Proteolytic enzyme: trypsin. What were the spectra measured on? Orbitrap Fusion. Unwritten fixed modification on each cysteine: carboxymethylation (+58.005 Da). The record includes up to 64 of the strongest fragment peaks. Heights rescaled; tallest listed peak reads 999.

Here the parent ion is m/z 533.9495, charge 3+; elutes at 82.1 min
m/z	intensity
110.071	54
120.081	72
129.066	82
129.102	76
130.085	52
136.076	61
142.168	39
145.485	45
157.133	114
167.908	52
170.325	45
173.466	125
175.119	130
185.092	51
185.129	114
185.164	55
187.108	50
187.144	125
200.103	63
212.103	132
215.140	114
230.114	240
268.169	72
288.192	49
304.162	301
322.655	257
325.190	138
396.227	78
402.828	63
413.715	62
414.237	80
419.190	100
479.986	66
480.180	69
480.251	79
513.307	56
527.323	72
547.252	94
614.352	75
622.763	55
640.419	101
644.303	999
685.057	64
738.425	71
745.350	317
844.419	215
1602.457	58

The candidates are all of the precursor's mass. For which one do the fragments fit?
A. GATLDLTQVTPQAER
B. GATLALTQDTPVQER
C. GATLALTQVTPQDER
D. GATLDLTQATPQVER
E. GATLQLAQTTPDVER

Best fit: C

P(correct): 99%
Fragment matches:
* 129.066 = b2
* 157.133 = internal LA-CO
* 175.119 = y1
* 185.129 = internal LA
* 187.144 = internal TL-CO
* 212.103 = b3-H2O
* 215.140 = internal TL
* 230.114 = b3
* 304.162 = y2
* 322.655 = y5^2
* 325.190 = b4-H2O
* 396.227 = b5-H2O
* 414.237 = b5
* 419.190 = y3
* 527.323 = b6
* 547.252 = y4
* 644.303 = y5
* 738.425 = b8-H2O
* 745.350 = y6
* 844.419 = y7